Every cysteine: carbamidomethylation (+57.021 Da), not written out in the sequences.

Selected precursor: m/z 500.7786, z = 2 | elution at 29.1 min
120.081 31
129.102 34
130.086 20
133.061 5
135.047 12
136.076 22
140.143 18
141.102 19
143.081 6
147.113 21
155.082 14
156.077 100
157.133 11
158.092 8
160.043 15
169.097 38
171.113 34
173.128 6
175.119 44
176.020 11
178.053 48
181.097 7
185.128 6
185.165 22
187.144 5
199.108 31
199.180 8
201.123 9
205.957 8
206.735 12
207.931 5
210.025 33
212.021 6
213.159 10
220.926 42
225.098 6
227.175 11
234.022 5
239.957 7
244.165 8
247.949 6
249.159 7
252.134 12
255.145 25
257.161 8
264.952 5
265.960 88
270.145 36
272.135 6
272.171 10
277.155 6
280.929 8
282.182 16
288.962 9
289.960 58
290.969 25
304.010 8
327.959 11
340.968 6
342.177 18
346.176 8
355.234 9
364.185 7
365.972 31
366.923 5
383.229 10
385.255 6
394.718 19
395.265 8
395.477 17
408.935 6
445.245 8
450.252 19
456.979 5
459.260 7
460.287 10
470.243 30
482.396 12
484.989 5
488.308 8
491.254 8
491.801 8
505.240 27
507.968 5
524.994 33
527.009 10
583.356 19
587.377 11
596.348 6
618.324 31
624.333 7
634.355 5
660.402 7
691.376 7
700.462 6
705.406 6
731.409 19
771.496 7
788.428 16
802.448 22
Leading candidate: TPAIIYSVH [0.99]
Mods: none; Monoisotopic mass: 999.5389 Da; Precursor mass error: +3.7 ppm; Organism: Homo sapiens; Residues whose order the peaks leave open: none
Marked peaks: 156.077 -> y1, 255.145 -> y2, 342.177 -> y3, 505.240 -> y4, 618.324 -> y5, 731.409 -> y6, 802.448 -> y7, 450.252 -> y8^2+, 199.108 -> b2, 270.145 -> b3, 383.229 -> b4, 181.097 -> b2-H2O, 252.134 -> b3-H2O, 171.113 -> a2, 355.234 -> a4, 282.182 -> int PAI, 346.176 -> int IYS-H2O, 364.185 -> int IYS, 395.265 -> int PAII, 136.076 -> Y immonium

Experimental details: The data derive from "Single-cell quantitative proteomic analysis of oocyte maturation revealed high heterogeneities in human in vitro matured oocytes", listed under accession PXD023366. Taxonomy: Homo sapiens. Single-cell label-free proteomics compared human oocytes at the germinal vesicle (immature) stage with metaphase II oocytes matured in vitro or in vivo, to describe protein changes during maturation and heterogeneity of in vitro matured oocytes. Several oocytes were often taken from the same donor. Recorded for this sample: material: oocyte (single cell); time: germinal vesicle stage; treatment: none (immature). Cleavage enzyme: trypsin. Acquisition: HCD on Q Exactive HF.